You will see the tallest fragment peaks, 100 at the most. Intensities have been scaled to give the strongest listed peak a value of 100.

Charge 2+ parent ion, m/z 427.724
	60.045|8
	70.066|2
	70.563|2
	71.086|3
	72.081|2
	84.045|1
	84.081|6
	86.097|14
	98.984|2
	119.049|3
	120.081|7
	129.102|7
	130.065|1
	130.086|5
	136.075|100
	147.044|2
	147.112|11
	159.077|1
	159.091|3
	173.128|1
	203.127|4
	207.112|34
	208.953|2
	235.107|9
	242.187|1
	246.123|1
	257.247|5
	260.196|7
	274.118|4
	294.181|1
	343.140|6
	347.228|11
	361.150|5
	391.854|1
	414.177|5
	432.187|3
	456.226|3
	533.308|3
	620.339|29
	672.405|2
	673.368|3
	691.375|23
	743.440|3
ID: YASWSIK
Assignment confidence: 99%
PTMs: none
Formula: C41H59N9O11
Explained intensity: 86%
Bond coverage: 6 of 6
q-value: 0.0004
From protein: Uncharacterized protein (SAMN05444388_108177, A0A1M5RL74)
Residues: 174-180
Residues whose order the peaks leave open: none
Peak annotations:
60.05  Imm-S
84.08  Imm-K-NH3
86.10  Imm-L/I
129.10  y1-H2O
130.09  y1-NH3
136.08  Imm-Y
147.11  y1
159.08  internal AS
159.09  Imm-W
207.11  a2
235.11  b2
242.19  y2-H2O
246.12  internal SW-CO
260.20  y2
274.12  internal SW
343.14  internal SWS-H2O
347.23  y3
361.15  internal SWS
432.19  internal ASWS
533.31  y4
620.34  y5
673.37  y6-H2O
691.38  y6

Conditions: The material is from Flavobacterium johnsoniae. Conditions of this sample: strain: CJ1827 (streptomycin-resistant derivative of ATCC 17061); material: cell lysate; medium: Casitone Yeast Extract (CYE); extract: anti-GFP co-immunoprecipitation after DSSO cross-linking. The digestion used trypsin. Spectra were acquired on Q Exactive Plus. Charge deconvolution was applied to those fragments whose charge was readable.